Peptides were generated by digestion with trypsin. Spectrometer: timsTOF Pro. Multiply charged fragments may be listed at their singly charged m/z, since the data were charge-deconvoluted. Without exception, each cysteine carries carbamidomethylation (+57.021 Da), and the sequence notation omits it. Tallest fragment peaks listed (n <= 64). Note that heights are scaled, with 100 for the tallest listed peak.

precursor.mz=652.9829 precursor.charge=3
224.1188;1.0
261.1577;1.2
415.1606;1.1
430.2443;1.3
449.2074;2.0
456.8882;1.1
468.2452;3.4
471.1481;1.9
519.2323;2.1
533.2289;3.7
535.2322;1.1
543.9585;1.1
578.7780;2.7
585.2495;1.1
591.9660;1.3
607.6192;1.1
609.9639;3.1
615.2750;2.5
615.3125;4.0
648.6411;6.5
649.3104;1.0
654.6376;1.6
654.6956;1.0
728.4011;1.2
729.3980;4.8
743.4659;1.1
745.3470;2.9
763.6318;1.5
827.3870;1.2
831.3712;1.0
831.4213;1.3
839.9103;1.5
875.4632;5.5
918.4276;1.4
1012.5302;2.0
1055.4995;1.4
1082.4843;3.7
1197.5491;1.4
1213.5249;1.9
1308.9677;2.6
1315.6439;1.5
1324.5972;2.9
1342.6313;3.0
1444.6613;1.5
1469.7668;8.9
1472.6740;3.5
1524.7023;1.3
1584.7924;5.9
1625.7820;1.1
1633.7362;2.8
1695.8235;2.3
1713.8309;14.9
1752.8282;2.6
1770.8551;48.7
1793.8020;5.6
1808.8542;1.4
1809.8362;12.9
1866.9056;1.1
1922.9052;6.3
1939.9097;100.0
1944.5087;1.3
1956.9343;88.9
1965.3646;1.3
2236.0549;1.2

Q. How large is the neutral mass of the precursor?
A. 1955.927 Da, obtained as 3 × (m/z − 1.00728).

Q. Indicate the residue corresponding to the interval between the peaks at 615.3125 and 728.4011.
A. The spacing comes out at 113.0886. That corresponds to leucine or isoleucine (L/I), residue mass 113.0841.

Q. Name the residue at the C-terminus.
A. Lysine [K].

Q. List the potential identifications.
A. WGEDGRPFHFLFYTGK
Confidence: 99%

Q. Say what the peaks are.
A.
468.2452	y4
533.2289	b9-NH3^2
615.2750	b10^2
615.3125	y5
728.4011	y6
745.3470	b12^2
875.4632	y7
1012.5302	y8
1082.4843	b9
1342.6313	b11
1469.7668	y12
1472.6740	b12-NH3
1584.7924	y13
1695.8235	y14-H2O
1713.8309	y14
1752.8282	y15-H2O
1770.8551	y15
1793.8020	b15-NH3
1956.9343	parent

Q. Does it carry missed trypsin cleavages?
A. None present.

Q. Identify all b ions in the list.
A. b9, b10, b11 and b12.